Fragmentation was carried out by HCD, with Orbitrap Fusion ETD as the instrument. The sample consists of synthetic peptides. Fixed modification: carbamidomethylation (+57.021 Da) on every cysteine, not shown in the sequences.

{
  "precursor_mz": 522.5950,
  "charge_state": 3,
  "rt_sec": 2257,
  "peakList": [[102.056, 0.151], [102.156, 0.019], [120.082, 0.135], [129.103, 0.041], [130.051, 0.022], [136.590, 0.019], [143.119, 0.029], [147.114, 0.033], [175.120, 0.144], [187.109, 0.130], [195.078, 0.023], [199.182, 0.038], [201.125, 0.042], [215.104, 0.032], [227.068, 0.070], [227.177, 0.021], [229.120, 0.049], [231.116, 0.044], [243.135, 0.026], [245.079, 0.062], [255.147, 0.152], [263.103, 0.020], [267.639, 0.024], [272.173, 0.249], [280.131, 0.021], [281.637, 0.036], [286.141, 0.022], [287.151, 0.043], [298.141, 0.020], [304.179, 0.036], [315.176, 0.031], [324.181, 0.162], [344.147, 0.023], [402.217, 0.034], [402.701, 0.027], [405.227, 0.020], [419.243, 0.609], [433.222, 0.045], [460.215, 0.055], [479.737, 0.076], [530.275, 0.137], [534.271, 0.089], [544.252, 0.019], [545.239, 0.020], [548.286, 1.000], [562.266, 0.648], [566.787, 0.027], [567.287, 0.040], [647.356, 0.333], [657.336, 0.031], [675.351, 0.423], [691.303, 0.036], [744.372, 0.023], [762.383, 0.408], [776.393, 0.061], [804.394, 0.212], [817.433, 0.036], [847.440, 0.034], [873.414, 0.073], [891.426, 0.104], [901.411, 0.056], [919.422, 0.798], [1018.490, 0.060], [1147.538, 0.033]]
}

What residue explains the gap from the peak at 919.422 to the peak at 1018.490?
Delta = 99.068; match: valine (V) (residue mass 99.068).

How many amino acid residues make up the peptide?
A total of 12 residues.

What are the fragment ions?
175.120 → y1
272.173 → y2
136.590 → y2++
419.243 → y3
548.286 → y4
647.356 → y5
324.181 → y5++
762.383 → y6
891.426 → y7
304.179 → b2
433.222 → b3
562.266 → b4
281.637 → b4++
675.351 → b5
804.394 → b6
402.701 → b6++
919.422 → b7
460.215 → b7++
1018.490 → b8
1147.538 → b9
255.147 → y2-NH3
402.217 → y3-NH3
530.275 → y4-H2O
315.176 → y5-H2O++
744.372 → y6-H2O
873.414 → y7-H2O
287.151 → b2-NH3
544.252 → b4-H2O
545.239 → b4-NH3
657.336 → b5-H2O
901.411 → b7-H2O
405.227 → a3
534.271 → a4
776.393 → a6
187.109 → internal DV-CO
201.125 → internal VE-CO
215.104 → internal DV
227.068 → internal ED-H2O
229.120 → internal VE
243.135 → internal EI
245.079 → internal ED
344.147 → internal EDV
102.056 → imm E
120.082 → imm F

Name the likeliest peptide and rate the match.
FREEIEDVEFPR - 99%

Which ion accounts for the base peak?
Identity of m/z 548.286: y4 - the last 4 residues (EFPR), charge 1+.

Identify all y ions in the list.
y1, y2, y3, y4, y5, y6 and y7.